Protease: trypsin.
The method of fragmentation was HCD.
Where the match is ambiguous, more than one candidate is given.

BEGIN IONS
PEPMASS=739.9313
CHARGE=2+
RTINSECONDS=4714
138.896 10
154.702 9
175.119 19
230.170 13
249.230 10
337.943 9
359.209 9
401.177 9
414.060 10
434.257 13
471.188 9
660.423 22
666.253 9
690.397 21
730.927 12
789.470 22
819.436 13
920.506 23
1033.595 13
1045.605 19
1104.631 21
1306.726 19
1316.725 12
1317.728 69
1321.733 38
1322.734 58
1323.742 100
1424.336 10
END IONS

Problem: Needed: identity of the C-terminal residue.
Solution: It is arginine (R).

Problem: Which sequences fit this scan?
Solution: (tmtpro)-ELIEMLAISR, very high, 99%

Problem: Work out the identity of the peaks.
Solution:
y1 175.119
b1 434.257
b3 660.423
y6 690.397
precursor-H2O++ 730.927
b4 789.470
y7 819.436
b5 920.506
b6 1033.595
y9 1045.605
b7 1104.631

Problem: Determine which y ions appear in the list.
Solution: y1, y6, y7 and y9.

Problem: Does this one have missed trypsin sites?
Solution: Missed sites: 0.